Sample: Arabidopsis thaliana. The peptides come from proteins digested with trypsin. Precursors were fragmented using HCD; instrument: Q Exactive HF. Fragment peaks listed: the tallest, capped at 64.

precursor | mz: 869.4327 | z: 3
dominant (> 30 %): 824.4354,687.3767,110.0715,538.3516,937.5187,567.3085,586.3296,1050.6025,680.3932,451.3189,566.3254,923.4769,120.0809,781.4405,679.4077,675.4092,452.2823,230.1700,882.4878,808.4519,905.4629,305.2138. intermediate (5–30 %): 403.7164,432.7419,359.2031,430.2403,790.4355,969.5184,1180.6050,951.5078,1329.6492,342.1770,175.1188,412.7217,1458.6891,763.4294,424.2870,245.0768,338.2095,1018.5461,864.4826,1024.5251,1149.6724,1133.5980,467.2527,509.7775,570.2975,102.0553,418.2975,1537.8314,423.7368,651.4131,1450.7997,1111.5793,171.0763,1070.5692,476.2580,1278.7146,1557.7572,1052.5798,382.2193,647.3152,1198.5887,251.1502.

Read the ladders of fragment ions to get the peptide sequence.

From precursor m/z 869.4327 and charge 3+, the neutral mass comes to 2605.276 Da.

y ions in order from the C-terminus, measured from water plus a proton (19.018):
y1 451.3189: +432.3011 = K(+304.21)
y2 538.3516: +87.0327 = S
y3 675.4092: +137.0576 = H
y4 790.4355: +115.0263 = D
y5 905.4629: +115.0274 = D
y6 1018.5461: +113.0832 = L/I
Step from the last y ion to MH+: 1587.74 = a stretch of undetermined residues

b ladder, read from the N-terminal end, beginning with a proton (1.007):
b1 452.2823: +451.2750 = F with the terminal +304.21
b2 566.3254: +114.0431 = N
b3 679.4077: +113.0823 = L/I
b4 808.4519: +129.0442 = E
b5 923.4769: +115.0250 = D
b6 1024.5251: +101.0482 = T
b8 1198.5887: +174.0636 = a mass that would fit S + S

Across the two ladders, b 1198.5887 to the complement of y 1018.5461: 390.16 = a stretch of undetermined residues

What the steps support is (+304.21)-FNLEDT<174.0636><390.16>LDDHSK(+304.21); they leave the rest open. L stands for leucine or isoleucine, which have the same mass.

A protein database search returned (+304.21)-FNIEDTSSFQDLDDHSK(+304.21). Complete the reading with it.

174.0636 Da is SS, whose residues add up to 174.064.
390.16 Da is FQD, whose residues add up to 390.154.
Total: 2605.279 Da calculated, 2605.276 Da from the precursor.

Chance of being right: 99%
Fragment assignments:
  110.0715 Imm-H
  538.3516 y2
  451.3189 y1
  566.3254 b2
  923.4769 b5
  120.0809 Imm-F
  679.4077 b3
  675.4092 y3
  452.2823 b1
  808.4519 b4
  905.4629 y5
  305.2138 tag ion
  790.4355 y4
  424.2870 a1
  338.2095 y3^2
  1018.5461 y6
  1024.5251 b6
  509.7775 y6^2
  102.0553 Imm-E
  651.4131 a3
  1198.5887 b8
Probably mixed in: (+304.21)-FDLTTSTSGDEVILHTGVAPSR (3+, m/z 869.79): y1 175.1188, y3 359.2031, y4 430.2403, b2 567.3085, y6 586.3296, b3 680.3932, y7 687.3767, b4 781.4405, y8 824.4354, b5 882.4878, y9 937.5187, b6 969.5184, y10 1050.6025, b7 1070.5692, y11 1149.6724, y12 1278.7146, b10 1329.6492, b11 1458.6891, b12 1557.7572